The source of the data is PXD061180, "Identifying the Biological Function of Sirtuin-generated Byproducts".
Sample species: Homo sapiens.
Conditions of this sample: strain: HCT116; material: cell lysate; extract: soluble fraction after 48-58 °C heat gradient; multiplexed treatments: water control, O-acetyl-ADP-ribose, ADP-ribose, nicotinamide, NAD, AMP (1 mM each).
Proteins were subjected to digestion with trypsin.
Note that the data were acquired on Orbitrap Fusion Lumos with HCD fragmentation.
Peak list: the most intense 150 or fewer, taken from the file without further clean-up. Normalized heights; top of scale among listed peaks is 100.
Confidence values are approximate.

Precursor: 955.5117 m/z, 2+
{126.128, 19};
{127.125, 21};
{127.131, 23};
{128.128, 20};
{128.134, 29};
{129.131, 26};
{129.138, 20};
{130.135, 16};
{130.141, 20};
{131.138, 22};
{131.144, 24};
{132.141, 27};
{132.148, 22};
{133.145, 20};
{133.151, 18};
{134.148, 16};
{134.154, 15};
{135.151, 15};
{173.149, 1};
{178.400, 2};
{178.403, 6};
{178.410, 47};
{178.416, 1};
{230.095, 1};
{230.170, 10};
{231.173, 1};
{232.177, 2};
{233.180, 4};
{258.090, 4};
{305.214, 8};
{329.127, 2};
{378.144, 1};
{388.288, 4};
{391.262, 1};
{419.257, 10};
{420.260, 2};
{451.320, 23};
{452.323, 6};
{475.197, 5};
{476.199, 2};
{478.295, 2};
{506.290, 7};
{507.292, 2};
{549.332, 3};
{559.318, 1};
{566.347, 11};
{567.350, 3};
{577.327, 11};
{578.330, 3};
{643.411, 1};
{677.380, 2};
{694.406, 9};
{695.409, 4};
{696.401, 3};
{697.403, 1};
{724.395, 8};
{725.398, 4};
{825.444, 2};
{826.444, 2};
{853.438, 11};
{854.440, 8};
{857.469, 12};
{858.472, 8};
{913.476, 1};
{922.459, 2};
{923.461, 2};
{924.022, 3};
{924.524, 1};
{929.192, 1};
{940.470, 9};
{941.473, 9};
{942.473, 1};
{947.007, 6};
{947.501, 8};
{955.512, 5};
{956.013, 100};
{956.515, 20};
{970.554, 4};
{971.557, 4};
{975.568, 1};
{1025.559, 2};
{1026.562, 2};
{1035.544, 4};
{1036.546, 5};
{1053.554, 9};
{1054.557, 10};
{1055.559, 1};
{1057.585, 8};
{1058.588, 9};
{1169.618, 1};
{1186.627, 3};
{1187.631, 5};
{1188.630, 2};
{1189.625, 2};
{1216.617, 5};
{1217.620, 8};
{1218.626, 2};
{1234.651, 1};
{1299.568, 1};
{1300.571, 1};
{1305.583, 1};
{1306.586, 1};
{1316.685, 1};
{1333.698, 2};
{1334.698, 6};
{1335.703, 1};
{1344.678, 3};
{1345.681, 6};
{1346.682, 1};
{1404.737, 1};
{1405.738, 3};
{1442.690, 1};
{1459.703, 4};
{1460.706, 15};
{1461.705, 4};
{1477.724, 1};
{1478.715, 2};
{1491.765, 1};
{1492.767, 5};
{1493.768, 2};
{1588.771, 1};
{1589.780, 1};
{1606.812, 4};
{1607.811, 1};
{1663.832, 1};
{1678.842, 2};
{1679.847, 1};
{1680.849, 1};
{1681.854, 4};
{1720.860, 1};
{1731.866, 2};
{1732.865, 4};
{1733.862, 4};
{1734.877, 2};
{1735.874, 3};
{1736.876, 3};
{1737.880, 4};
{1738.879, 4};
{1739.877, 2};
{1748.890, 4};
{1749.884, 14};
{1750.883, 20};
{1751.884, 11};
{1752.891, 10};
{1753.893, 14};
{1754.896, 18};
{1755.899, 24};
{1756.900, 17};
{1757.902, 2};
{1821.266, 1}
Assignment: [TMTpro]-NSAFESLYQDK[TMTpro]
Probability: 0.99
Chemical formula: C73[13C]14H134N16[15N]4O27
Theoretical neutral mass: 1909.0078 Da
Share of listed intensity explained: 56%
Bonds covered: 10 of 10
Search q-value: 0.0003
Taxon: Homo sapiens
Measured neutral mass: 1909.009 Da
Residues whose order the peaks leave open: none
Fragment assignments: 128.134 [reporter ion], 132.141 [reporter ion], 129.131 [reporter ion], 131.144 [reporter ion], 451.320 [y1], 127.131 [reporter ion], 131.138 [reporter ion], 132.148 [reporter ion], 127.125 [reporter ion], 129.138 [reporter ion], 128.128 [reporter ion], 133.145 [reporter ion], 130.141 [reporter ion], 126.128 [reporter ion], 133.151 [reporter ion], 134.148 [reporter ion], 130.135 [reporter ion], 134.154 [reporter ion], 135.151 [reporter ion], 857.469 [y4], 577.327 [b3], 853.438 [b5], 566.347 [y2], 419.257 [b1], 1054.557 [b7 isotope], 940.470 [b6], 694.406 [y3], 1053.554 [b7], 1058.588 [y6 isotope], 941.473 [b6 isotope], 854.440 [b5 isotope], 858.472 [y4 isotope], 1057.585 [y6], 305.214 [intact tag], 724.395 [b4], 506.290 [b2], 452.323 [y1 isotope], 955.512 [p 2+], 1216.617 [b8], 725.398 [b4 isotope], 695.409 [y3 isotope], 971.557 [y5 isotope], 1035.544 [b7-H2O], 970.554 [y5], 1459.703 [b10], 567.350 [y2 isotope], 1344.678 [b9], 1186.627 [y7], 696.401 [a4], 549.332 [a3], 578.330 [b3 isotope], 1333.698 [y8], 507.292 [b2 isotope], 478.295 [a2], 420.260 [b1 isotope], 922.459 [b6-H2O], 1025.559 [a7], 1189.625 [a8 isotope], 825.444 [a5], 826.444 [a5 isotope], 677.380 [y3-NH3], 1188.630 [a8], 391.262 [a1], 697.403 [a4 isotope], 1491.765 [y10], 1316.685 [a9], 1055.559 [b7 2nd isotope], 942.473 [b6 2nd isotope], 1404.737 [y9], 559.318 [b3-H2O]